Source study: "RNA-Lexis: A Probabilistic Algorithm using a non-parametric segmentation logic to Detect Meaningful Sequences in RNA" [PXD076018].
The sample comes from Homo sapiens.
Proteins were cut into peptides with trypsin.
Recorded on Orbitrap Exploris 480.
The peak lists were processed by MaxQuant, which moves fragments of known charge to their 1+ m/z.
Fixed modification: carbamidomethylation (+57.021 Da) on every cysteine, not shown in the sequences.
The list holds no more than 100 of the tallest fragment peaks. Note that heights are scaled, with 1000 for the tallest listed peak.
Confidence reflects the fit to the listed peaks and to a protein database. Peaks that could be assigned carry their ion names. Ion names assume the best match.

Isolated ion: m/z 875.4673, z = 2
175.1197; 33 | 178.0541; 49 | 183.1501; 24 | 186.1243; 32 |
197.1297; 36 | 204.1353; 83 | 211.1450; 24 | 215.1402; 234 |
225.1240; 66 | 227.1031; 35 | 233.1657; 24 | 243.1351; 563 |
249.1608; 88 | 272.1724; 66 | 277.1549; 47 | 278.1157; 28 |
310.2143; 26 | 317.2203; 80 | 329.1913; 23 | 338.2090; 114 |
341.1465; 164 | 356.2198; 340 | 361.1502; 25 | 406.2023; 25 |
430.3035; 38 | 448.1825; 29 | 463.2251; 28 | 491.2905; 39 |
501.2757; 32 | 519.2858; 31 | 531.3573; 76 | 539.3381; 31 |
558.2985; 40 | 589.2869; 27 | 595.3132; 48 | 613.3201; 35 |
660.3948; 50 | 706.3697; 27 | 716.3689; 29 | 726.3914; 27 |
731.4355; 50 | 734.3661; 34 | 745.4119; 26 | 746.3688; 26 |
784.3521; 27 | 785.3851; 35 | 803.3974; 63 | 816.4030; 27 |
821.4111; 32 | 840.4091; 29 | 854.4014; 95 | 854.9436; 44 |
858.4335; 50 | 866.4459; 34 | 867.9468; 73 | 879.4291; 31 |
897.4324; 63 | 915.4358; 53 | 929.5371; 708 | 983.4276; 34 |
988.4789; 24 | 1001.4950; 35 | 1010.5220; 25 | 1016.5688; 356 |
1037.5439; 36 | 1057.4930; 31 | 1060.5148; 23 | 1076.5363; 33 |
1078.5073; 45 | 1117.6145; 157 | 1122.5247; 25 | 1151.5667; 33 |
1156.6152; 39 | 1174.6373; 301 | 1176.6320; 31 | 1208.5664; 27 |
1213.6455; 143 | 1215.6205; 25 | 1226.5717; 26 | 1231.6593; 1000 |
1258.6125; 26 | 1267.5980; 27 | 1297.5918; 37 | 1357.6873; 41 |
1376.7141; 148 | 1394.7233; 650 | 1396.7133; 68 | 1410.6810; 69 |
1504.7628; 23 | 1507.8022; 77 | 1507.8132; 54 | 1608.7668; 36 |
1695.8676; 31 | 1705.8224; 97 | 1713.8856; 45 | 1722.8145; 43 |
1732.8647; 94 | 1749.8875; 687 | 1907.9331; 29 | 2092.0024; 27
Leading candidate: unknown
Precursor neutral mass: 1748.920 Da